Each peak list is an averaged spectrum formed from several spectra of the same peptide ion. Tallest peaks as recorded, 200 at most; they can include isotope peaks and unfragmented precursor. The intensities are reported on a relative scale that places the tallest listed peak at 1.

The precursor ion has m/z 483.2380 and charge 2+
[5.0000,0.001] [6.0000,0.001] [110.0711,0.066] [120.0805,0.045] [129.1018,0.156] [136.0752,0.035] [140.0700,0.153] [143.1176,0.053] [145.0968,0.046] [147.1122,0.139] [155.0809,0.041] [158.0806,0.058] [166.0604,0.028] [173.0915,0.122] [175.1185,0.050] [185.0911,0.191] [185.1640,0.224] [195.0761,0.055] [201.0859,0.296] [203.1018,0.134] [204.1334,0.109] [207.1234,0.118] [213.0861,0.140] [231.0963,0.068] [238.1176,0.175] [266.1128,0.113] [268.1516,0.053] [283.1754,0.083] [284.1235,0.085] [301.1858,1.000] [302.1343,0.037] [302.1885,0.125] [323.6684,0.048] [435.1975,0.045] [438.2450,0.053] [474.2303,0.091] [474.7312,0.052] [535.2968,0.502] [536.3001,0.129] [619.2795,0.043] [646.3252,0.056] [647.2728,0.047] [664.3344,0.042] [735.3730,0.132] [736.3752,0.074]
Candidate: ETAEPHPGK
Probability: 0.99
Monoisotopic mass: 964.4614 Da
Protein: Glutamate synthase [NADPH] large chain (gltB, P09831)
Position in protein: 1189-1197
Protein's organism: Escherichia coli
Order not shown by the fragments: E1-T2
Peak annotations:
  110.0711 imm(H)
  129.1018 y1-H2O
  145.0968 int. TA-CO
  147.1122 y1
  155.0809 int. PG
  173.0915 int. TA
  201.0859 int. AE
  203.1018 a2
  204.1334 y2
  213.0861 b2-H2O
  231.0963 b2
  268.1516 y5++
  283.1754 y3-H2O
  284.1235 b3-H2O
  301.1858 y3
  302.1343 b3
  302.1885 y3 isotope
  323.6684 y6-H2O++
  435.1975 int. AEPH
  438.2450 y4
  474.2303 p-H2O++
  474.7312 p-H2O++ isotope
  535.2968 y5
  536.3001 y5 isotope
  646.3252 y6-H2O
  647.2728 b6-H2O
  664.3344 y6
  735.3730 y7
  736.3752 y7 isotope

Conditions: Sample origin: Escherichia coli. Dissociation method: HCD.